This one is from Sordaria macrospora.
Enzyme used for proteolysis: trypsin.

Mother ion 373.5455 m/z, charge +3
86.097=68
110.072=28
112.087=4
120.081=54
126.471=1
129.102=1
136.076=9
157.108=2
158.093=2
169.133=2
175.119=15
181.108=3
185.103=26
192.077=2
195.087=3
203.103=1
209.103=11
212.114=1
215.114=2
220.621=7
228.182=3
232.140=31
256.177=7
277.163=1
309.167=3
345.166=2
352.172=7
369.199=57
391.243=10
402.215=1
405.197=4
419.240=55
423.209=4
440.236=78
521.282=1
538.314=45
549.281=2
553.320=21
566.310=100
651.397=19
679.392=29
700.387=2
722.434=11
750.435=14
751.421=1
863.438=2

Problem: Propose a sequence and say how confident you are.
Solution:
1. RVYFLAHGR	99%

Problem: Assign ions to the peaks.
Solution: immonium L/I = 86.097 | immonium H = 110.072 | immonium R-NH3 = 112.087 | b2-NH3²⁺ = 120.081 | immonium Y = 136.076 | y1-H2O = 157.108 | y1-NH3 = 158.093 | y1 = 175.119 | int. AH-CO = 181.108 | y3²⁺ = 185.103 | int. HG = 195.087 | int. AH = 209.103 | y2-NH3 = 215.114 | y4²⁺ = 220.621 | a2 = 228.182 | y2 = 232.140 | b2 = 256.177 | y5²⁺ = 277.163 | y3-NH3 = 352.172 | y3 = 369.199 | a3 = 391.243 | b3-NH3 = 402.215 | b3 = 419.240 | y4-NH3 = 423.209 | y4 = 440.236 | a4 = 538.314 | b4-NH3 = 549.281 | y5 = 553.320 | b4 = 566.310 | a5 = 651.397 | b5 = 679.392 | y6 = 700.387 | a6 = 722.434 | b6 = 750.435

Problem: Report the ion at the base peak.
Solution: The ion b4 gives the peak at m/z 566.310; it corresponds to the first 4 residues (RVYF), charge 1+.